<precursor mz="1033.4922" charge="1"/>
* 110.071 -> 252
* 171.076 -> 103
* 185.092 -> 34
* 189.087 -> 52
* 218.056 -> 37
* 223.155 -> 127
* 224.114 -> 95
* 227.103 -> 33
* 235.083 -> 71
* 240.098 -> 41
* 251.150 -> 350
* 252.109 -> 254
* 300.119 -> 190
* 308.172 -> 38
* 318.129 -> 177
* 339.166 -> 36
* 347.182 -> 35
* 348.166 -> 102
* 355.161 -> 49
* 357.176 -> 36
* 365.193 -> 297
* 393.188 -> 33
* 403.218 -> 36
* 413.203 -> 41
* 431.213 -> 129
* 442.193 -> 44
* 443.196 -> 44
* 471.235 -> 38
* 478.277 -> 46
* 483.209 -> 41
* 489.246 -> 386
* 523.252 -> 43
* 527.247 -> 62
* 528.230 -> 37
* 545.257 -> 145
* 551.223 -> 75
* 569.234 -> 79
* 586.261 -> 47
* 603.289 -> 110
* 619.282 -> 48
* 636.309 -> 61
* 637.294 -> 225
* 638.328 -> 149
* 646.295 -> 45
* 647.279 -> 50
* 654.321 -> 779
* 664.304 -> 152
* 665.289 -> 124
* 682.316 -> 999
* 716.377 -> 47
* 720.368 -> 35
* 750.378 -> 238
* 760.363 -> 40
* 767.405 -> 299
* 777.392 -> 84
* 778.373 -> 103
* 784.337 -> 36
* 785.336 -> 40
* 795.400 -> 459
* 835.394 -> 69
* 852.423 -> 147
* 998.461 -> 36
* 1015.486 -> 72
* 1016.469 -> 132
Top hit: STELNHLGY
ID confidence: 0.99
Competing matches: none found
Molecular formula: C45H68N12O16
Error: -2.6 ppm
Share of listed intensity explained: 75%
Bond coverage: 7 of 8
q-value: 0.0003
Source protein: Mitochondrial Rho GTPase 2 (RHOT2, Q8IXI1)
Residues: 298-306
Species: Homo sapiens
Peaks accounted for:
110.071,immonium H
189.087,b2
223.155,internal HL-CO
224.114,internal NH-CO
251.150,internal HL
252.109,internal NH
308.172,internal HLG
318.129,b3
339.166,internal ELN-H2O
357.176,internal ELN
365.193,internal LNH
403.218,a4
413.203,b4-H2O
431.213,b4
471.235,y4-H2O
478.277,internal LNHL
489.246,y4
527.247,b5-H2O
528.230,b5-NH3
545.257,b5
586.261,y5-NH3
603.289,y5
654.321,a6
664.304,b6-H2O
665.289,b6-NH3
682.316,b6
716.377,y6
767.405,a7
777.392,b7-H2O
778.373,b7-NH3
795.400,b7
835.394,b8-NH3
852.423,b8
1015.486,precursor-H2O
1016.469,precursor-NH3

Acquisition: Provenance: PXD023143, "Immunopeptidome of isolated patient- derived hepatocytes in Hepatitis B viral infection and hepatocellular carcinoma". The sample comes from Homo sapiens. Experimental condition: extract: HLA-I bound peptides (immunoprecipitation). Peptides analyzed as is, no protease digest. Instrument = Orbitrap Fusion Lumos; fragmentation = HCD.